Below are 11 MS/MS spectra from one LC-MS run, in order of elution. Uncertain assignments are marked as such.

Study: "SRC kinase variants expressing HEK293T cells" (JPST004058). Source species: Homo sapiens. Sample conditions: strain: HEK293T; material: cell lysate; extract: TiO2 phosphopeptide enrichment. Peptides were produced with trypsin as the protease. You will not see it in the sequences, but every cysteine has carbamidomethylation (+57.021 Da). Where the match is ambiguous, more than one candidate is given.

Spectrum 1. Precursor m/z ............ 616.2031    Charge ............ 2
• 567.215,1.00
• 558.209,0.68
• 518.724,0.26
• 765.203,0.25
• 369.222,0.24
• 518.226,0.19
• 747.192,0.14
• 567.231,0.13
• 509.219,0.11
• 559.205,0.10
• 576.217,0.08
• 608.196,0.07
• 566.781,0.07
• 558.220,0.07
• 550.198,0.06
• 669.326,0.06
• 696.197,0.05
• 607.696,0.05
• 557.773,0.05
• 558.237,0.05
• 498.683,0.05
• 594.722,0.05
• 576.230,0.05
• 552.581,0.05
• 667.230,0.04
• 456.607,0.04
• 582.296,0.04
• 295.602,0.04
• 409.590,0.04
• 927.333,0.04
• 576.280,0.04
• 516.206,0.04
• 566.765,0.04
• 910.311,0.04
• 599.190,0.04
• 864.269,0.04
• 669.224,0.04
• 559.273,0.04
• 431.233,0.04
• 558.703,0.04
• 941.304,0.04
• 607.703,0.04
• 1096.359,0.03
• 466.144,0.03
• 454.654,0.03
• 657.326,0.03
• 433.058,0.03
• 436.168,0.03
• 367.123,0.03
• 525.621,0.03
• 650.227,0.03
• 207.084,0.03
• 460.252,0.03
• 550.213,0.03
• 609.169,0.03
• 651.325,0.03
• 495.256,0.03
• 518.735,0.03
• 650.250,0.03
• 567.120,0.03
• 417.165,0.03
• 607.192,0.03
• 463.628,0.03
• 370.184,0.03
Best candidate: HS[Phospho]CSGSS[Phospho]PPR
Reliability: medium
Competing matches: HS[Phospho]CSGS[Phospho]SPPR (very low)
The doubt is over which residue is modified.
Explained peaks, taking the likeliest candidate: 567.215 is precursor-H3PO4^2, 765.203 is b7-H3PO4, 369.222 is y3, 608.196 is precursor-NH3^2 M+1, 669.326 is y7-H3PO4, 607.696 is precursor-NH3^2, 498.683 is y9-H3PO4^2, 582.296 is y6-H3PO4, 927.333 is y8, 910.311 is y8-NH3, 367.123 is b3-H3PO4, 207.084 is b2-H3PO4, 607.192 is precursor-H2O^2

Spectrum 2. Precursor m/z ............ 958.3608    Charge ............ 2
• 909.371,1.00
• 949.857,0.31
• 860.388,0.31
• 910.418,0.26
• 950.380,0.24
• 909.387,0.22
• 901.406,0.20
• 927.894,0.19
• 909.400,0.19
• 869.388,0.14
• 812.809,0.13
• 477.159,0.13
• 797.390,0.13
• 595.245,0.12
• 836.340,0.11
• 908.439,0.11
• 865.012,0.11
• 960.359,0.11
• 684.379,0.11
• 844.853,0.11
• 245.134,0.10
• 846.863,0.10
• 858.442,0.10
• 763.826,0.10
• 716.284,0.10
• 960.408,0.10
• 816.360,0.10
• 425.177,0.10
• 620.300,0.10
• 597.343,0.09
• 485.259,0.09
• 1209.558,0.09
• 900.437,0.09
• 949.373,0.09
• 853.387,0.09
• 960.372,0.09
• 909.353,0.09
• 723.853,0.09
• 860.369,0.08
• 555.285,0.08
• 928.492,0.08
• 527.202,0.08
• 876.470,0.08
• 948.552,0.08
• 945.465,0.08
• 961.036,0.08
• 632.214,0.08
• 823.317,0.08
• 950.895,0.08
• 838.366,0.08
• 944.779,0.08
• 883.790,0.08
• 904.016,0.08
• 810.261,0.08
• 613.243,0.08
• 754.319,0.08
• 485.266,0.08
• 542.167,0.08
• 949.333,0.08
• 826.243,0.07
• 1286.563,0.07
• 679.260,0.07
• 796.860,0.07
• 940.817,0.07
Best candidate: AGYS[Phospho]T[Phospho]DESSSSSLHATR
Reliability: very low
Competing matches: AGY[Phospho]STDES[Phospho]SSSSLHATR (very low); AGY[Phospho]ST[Phospho]DESSSSSLHATR (very low); AGY[Phospho]S[Phospho]TDESSSSSLHATR (very low)
The doubt is over which residue is modified.
Explained peaks, taking the likeliest candidate: 909.371 is precursor-H3PO4^2, 949.857 is precursor-NH3^2, 812.809 is y14^2, 684.379 is y6, 858.442 is y8, 597.343 is y5, 945.465 is y9, 542.167 is b5-H3PO4

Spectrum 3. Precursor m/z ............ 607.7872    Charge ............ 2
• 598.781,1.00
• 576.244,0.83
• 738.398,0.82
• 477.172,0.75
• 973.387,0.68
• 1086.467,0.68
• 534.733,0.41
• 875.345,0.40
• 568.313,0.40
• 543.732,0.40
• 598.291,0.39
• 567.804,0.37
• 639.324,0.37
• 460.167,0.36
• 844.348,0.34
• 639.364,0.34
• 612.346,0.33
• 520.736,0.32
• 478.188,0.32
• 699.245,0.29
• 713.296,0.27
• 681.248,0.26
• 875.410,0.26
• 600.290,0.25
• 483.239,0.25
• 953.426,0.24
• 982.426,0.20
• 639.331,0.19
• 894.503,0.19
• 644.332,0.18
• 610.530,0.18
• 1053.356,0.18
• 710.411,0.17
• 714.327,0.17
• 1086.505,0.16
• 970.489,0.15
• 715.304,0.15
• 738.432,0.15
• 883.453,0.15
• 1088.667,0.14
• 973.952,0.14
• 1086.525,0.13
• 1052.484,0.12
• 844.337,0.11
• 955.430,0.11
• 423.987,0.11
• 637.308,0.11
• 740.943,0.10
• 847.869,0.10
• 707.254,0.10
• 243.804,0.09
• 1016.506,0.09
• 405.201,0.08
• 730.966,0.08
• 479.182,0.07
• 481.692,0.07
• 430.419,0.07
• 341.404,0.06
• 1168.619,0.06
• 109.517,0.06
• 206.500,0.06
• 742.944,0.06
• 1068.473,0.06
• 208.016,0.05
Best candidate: KLEMHVY[Phospho]SK
Reliability: high
Competing matches: none close
Explained peaks: 598.781 is precursor-H2O^2, 576.244 is y4, 738.398 is b6, 477.172 is y3, 973.387 is y7, 1086.467 is y8, 534.733 is b8^2, 543.732 is y8^2, 478.188 is y7-H2O^2, 713.296 is y5, 639.331 is b5, 844.337 is y6, 1068.473 is b8

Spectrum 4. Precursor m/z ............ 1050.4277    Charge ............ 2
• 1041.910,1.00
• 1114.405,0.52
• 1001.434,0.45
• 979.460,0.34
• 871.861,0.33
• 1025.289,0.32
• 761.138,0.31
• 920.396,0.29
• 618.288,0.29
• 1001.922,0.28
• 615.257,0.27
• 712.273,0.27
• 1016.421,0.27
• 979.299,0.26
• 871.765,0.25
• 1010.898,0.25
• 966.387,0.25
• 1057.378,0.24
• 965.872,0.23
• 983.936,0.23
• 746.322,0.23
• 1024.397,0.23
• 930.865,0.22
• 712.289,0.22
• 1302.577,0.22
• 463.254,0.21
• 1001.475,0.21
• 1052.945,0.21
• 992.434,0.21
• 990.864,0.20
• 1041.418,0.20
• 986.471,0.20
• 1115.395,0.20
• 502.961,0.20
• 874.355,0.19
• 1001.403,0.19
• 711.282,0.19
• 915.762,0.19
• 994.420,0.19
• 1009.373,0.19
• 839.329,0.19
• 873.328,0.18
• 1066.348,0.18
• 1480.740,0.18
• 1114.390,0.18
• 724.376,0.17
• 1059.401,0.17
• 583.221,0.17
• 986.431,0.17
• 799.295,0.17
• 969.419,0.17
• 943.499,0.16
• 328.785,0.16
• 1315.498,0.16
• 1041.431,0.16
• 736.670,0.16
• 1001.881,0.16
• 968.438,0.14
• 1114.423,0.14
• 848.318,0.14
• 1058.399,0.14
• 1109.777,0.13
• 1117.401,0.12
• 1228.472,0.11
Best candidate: AVAEEDNGSIGEETDSS[Phospho]PGR
Reliability: medium
Competing matches: AVAEEDNGSIGEETDS[Phospho]SPGR (very low)
The doubt is over which residue is modified.
Explained peaks, taking the likeliest candidate: 1041.910 is precursor-NH3^2, 1114.405 is y10, 1001.434 is precursor-H3PO4^2, 615.257 is b6, 712.273 is b7-NH3, 1016.421 is y10-H3PO4, 1057.378 is y9, 1041.418 is precursor-H2O^2, 711.282 is b7-H2O, 583.221 is y5, 986.431 is b10, 799.295 is y7, 969.419 is b10-NH3, 968.438 is b10-H2O

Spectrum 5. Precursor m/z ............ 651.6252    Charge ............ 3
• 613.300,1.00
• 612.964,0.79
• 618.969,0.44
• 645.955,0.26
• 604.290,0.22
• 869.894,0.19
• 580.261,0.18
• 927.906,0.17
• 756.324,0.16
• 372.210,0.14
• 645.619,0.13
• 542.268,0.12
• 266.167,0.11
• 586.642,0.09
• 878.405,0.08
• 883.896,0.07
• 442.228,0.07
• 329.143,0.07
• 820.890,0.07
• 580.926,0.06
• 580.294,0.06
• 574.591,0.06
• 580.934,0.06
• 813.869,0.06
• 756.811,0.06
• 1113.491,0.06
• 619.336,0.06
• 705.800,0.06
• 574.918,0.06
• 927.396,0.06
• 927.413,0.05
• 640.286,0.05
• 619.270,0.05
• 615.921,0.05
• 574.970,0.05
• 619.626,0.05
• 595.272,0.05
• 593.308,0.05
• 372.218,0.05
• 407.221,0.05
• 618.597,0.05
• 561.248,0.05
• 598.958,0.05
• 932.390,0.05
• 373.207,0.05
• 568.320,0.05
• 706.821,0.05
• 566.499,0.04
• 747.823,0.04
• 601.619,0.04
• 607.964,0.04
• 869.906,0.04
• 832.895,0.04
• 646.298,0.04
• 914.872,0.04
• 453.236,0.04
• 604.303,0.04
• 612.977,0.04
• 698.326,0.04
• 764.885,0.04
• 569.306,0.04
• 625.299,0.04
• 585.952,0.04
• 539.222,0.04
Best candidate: VDNLTY[Phospho]RTS[Phospho]PDSLRR
Reliability: medium
Competing matches: VDNLTY[Phospho]RT[Phospho]SPDSLRR (very low); VDNLTYRT[Phospho]S[Phospho]PDSLRR (very low)
The doubt is over which residue is modified.
Explained peaks, taking the likeliest candidate: 618.969 is precursor-H3PO4^3, 645.955 is precursor-NH3^3, 869.894 is y13^2, 580.261 is y13^3, 756.324 is y11^2, 372.210 is y6^2, 645.619 is precursor-H2O^3, 266.167 is y4^2, 878.405 is y14-H3PO4^2, 442.228 is b4, 329.143 is b3, 820.890 is y13-H3PO4^2, 705.800 is y10^2, 927.396 is y14^2, 618.597 is y14^3, 747.823 is y11-NH3^2

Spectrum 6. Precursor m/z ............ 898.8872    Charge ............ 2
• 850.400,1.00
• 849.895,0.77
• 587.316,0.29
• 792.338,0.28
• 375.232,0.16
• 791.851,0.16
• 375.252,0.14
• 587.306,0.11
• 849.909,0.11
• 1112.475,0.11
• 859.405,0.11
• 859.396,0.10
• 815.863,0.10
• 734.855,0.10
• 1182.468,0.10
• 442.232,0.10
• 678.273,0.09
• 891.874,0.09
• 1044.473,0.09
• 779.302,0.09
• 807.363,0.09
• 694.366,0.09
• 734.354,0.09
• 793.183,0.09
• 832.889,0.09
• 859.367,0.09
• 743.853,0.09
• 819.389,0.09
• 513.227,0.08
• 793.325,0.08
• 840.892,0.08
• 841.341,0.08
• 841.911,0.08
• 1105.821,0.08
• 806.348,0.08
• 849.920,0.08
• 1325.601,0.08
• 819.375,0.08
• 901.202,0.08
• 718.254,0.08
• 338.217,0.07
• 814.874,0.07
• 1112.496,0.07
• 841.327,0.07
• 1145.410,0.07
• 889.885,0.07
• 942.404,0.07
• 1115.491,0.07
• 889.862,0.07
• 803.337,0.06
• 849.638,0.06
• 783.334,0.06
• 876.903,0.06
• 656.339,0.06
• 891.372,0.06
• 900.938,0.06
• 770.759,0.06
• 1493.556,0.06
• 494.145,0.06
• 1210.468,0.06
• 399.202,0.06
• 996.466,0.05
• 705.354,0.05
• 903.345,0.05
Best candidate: VDNLTY[Phospho]RTS[Phospho]PDSLR
Reliability: medium
Competing matches: VDNLT[Phospho]YRTS[Phospho]PDSLR (very low)
The doubt is over which residue is modified.
Explained peaks, taking the likeliest candidate: 850.400 is precursor-H3PO4^2 M+1, 849.895 is precursor-H3PO4^2, 587.316 is y5, 375.232 is y3, 791.851 is y12^2, 1112.475 is b9-H3PO4, 1182.468 is a9, 442.232 is b4, 678.273 is y10^2, 513.227 is b8-H2O^2, 889.885 is precursor-H2O^2, 942.404 is b7, 783.334 is y12-NH3^2, 656.339 is y6-H3PO4, 1210.468 is b9

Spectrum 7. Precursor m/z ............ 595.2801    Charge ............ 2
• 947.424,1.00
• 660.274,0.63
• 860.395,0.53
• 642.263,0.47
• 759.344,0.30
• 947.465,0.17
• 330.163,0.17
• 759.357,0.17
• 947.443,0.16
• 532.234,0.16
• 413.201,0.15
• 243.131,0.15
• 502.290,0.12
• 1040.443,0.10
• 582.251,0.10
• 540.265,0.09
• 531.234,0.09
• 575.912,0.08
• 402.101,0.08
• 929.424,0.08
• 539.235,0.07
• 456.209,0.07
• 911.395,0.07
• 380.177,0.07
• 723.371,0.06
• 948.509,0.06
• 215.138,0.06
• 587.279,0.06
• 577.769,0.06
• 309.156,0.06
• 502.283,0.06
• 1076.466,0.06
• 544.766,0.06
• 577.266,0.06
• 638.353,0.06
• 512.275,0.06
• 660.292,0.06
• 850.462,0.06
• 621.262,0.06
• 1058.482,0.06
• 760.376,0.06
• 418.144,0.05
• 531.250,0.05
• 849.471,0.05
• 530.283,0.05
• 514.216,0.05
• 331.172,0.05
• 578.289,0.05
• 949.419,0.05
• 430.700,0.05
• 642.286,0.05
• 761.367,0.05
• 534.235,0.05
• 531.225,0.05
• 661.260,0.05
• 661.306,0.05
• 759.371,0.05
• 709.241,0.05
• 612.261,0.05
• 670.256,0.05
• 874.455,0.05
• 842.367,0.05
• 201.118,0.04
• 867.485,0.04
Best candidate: LESTVEIY[Phospho]R
Reliability: high
Competing matches: none close
Explained peaks: 947.424 is y7, 660.274 is y4, 860.395 is y6, 642.263 is y4-H2O, 759.344 is y5, 330.163 is b3, 413.201 is b4-H2O, 243.131 is b2, 502.290 is a5, 531.234 is y3, 929.424 is y7-H2O, 380.177 is y5^2, 215.138 is a2, 1076.466 is y8, 512.275 is b5-H2O, 418.144 is y2, 530.283 is b5, 430.700 is y6^2

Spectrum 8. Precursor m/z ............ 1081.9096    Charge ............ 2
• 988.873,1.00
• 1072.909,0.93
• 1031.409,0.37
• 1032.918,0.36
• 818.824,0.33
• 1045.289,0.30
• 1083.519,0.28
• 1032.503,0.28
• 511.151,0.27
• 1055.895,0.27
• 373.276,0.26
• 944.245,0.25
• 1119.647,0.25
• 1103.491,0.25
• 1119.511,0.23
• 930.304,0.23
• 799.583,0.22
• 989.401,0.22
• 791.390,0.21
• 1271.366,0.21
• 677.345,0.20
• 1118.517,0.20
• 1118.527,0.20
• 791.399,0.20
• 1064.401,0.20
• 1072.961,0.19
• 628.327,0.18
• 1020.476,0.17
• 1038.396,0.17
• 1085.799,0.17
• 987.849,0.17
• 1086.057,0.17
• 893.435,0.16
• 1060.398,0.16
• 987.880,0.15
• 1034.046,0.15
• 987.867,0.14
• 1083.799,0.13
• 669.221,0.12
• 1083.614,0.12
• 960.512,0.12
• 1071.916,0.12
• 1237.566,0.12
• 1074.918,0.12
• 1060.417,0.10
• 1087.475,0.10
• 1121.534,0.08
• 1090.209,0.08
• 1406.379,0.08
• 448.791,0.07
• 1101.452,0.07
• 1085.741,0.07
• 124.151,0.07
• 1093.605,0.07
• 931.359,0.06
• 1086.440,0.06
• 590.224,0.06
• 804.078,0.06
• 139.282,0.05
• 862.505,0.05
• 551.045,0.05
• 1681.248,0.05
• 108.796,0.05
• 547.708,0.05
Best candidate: STPY[Phospho]SAY[Phospho]DPETYTGHWK
Reliability: fairly high
Competing matches: none close
Explained peaks: 1072.909 is precursor-H2O^2, 1032.918 is precursor-H3PO4^2, 1045.289 is b8, 511.151 is b4-H2O, 791.390 is y6, 1271.366 is b10, 1118.527 is y9, 628.327 is y5, 1038.396 is y16^2, 987.867 is y15^2, 669.221 is b6-H2O

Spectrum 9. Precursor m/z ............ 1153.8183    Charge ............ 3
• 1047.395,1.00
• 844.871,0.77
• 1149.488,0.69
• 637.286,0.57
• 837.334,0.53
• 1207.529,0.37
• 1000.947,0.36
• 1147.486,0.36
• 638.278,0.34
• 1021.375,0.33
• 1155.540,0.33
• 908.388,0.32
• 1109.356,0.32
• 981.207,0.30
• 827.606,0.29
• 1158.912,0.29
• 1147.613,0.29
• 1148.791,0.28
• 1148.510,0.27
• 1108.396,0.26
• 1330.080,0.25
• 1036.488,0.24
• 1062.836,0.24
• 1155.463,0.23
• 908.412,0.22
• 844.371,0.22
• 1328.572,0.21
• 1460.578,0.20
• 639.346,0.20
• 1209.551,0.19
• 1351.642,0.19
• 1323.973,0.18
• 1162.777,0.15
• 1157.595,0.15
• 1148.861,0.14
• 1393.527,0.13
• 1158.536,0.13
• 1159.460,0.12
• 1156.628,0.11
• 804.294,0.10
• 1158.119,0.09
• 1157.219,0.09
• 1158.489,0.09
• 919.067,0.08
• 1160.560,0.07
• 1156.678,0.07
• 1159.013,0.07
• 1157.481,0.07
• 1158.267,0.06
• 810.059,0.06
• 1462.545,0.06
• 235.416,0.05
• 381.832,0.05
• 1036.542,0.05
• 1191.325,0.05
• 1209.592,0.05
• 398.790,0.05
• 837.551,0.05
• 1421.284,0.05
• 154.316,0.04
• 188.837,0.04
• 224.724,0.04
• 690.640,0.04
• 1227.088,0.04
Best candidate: DGDTQTDAGGEPDSLGQQPTDTPY[Phospho]EWDLDKK
Reliability: low
Competing matches: none close
Explained peaks: 1047.395 is b11, 1149.488 is y19-H2O^2, 637.286 is y9^2, 1000.947 is y16^2, 908.388 is y14^2, 844.371 is y13^2, 1328.572 is y23^2, 1159.460 is y8-NH3, 804.294 is b8, 1158.489 is y19^2

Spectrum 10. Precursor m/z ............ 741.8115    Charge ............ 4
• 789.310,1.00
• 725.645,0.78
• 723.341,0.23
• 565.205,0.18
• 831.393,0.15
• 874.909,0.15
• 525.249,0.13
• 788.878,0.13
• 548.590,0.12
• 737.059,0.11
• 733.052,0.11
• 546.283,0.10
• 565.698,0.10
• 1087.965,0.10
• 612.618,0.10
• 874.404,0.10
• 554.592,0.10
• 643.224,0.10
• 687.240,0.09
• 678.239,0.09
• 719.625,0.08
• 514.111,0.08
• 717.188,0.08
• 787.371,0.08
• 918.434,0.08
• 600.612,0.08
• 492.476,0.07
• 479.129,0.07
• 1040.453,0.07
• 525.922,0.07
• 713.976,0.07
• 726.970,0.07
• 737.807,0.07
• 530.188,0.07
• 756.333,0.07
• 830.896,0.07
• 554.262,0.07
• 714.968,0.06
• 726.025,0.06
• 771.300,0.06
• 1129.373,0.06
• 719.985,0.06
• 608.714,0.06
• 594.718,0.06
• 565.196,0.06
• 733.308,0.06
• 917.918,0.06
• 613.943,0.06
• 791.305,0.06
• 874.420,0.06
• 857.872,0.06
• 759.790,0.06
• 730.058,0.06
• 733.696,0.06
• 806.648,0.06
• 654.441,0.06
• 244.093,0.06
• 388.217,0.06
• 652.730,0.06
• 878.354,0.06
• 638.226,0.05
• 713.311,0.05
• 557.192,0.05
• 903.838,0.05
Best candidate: QADS[Phospho]PMSTSSGSSRSFS[Phospho]VASMLPETTR
Reliability: very low
Competing matches: QADS[Phospho]PMSTSSGSSRSFSVAS[Phospho]MLPETTR (very low); QADS[Phospho]PMSTSSGSSRS[Phospho]FSVASMLPETTR (very low)
The doubt is over which residue is modified.
Explained peaks, taking the likeliest candidate: 723.341 is y20^3, 831.393 is y14^2, 874.909 is y15^2, 612.618 is y16^3, 554.592 is y14^3, 918.434 is y16^2, 1129.373 is b11

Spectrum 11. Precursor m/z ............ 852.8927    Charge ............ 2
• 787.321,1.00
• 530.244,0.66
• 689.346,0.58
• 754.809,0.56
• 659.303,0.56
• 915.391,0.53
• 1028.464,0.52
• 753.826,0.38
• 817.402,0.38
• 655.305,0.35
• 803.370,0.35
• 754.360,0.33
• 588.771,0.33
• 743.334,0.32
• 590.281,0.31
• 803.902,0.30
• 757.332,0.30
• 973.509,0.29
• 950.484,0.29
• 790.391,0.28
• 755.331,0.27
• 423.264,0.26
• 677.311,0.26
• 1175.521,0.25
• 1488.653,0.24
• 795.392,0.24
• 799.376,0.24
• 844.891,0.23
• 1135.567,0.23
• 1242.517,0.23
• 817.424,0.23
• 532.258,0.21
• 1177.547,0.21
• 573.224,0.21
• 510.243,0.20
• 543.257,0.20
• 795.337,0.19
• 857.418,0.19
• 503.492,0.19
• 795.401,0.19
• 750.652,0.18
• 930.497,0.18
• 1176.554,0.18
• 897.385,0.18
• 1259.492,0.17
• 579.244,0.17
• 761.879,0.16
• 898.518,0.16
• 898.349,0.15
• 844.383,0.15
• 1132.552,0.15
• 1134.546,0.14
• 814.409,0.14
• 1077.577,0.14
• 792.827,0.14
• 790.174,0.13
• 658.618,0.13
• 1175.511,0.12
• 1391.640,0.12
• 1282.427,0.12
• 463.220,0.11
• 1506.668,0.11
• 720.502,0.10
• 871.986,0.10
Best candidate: VVSEDFLQDVSAS[Phospho]TK
Reliability: low
Competing matches: VVSEDFLQDVS[Phospho]ASTK (very low); VVSEDFLQDVSAST[Phospho]K (very low)
The doubt is over which residue is modified.
Explained peaks, taking the likeliest candidate: 787.321 is y7, 530.244 is b5, 689.346 is y7-H3PO4, 659.303 is b6-H2O, 915.391 is y8, 1028.464 is y9, 753.826 is y13^2, 817.402 is y8-H3PO4, 803.370 is y14^2, 754.360 is y14-H3PO4^2, 803.902 is precursor-H3PO4^2, 790.391 is b7, 677.311 is b6, 1175.521 is y10, 1488.653 is y13-H2O, 844.891 is precursor-NH3^2 M+1, 573.224 is y5, 930.497 is y9-H3PO4, 897.385 is y8-H2O, 898.349 is y8-NH3, 844.383 is precursor-NH3^2, 1132.552 is b10, 1077.577 is y10-H3PO4